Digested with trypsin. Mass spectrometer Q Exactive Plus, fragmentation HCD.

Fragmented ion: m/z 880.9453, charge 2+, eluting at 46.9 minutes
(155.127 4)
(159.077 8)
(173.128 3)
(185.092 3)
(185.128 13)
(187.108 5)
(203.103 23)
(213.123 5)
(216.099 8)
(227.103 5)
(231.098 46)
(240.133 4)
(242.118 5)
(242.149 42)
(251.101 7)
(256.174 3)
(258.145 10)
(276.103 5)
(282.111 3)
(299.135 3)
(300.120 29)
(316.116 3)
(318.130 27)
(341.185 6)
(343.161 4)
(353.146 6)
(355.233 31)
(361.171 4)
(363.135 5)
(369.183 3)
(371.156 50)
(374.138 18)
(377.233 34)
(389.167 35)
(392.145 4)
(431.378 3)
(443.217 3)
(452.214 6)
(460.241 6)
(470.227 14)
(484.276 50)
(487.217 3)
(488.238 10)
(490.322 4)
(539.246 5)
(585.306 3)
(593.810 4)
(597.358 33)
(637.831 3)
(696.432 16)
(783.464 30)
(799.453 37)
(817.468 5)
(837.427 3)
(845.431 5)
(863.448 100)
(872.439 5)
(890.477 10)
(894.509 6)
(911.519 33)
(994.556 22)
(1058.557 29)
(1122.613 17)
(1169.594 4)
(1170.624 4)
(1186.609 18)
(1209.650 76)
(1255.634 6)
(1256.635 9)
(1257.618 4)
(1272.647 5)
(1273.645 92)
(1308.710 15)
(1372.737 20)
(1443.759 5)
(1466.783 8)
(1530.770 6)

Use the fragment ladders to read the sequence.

The precursor ion (m/z 880.9453, charge 2+) has a neutral mass of 1759.876 Da.

y series, C-terminal residue first, counted from water plus a proton (19.018):
y1 185.128: +166.110 = R(+10.01)
y2 242.149: +57.021 = G
y3 355.233: +113.084 = L/I
y4 484.276: +129.043 = E
y5 597.358: +113.082 = L/I
y6 696.432: +99.074 = V
y7 783.464: +87.032 = S
y8 911.519: +128.055 = Q
y9 1058.557: +147.038 = M(+15.99)
y10 1186.609: +128.052 = Q
y11 1273.645: +87.036 = S
y13 1443.759: +170.114 = perhaps A + V, or G + L/I (order unknown)
Whole peptide (MH+) minus the last y ion: 317.12 = perhaps M + W (order unknown)

In the b series, reading runs from the N-terminus and begins at a proton (1.007):
b2 231.098: +230.091 = perhaps E + T, or M + V (order unknown)
b3 318.130: +87.032 = S
b4 389.167: +71.037 = A
b5 488.238: +99.071 = V

That gives [gap 230.091]SAVSQM[Oxidation]QSVLELGR[Label:13C(6)15N(4)]; these steps do not settle the rest. Any L could be I.

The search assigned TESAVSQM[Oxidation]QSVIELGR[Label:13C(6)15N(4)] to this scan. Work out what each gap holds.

Gap 230.091 -> TE (230.090)
Calculated mass 1759.865 Da; observed 1759.876 Da.

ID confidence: 0.99
Peak assignments:
y1 +R[Label:13C(6)15N(4)]: 185.128
y2 +G: 242.149
y3 +L: 355.233
y4 +E: 484.276
y5 +I: 597.358
y6 +V: 696.432
y7 +S: 783.464
y8 +Q: 911.519
y9 +M[Oxidation]: 1058.557
y10 +Q: 1186.609
y10^2: 593.810
y11 +S: 1273.645
y13 +AV: 1443.759
y14 +S: 1530.770
b2 +TE: 231.098
b3 +S: 318.130
b4 +A: 389.167
b5 +V: 488.238
y9-64: 994.556
y10-64: 1122.613
y10-17: 1169.594
y10-17^2: 585.306
y11-64: 1209.650
y11-18: 1255.634
y11-17: 1256.635
y12-64: 1308.710
y14-64: 1466.783
b3-18: 300.120
b4-18: 371.156
b5-18: 470.227
a2: 203.103
a4: 361.171
a5: 460.241
prec-17^2: 872.439
internal SA: 159.077
internal VS: 187.108
internal SQ: 216.099
internal SAV-18: 240.133
internal SAV: 258.145
internal QM[Oxidation]: 276.103
internal SQM[Oxidation]: 363.135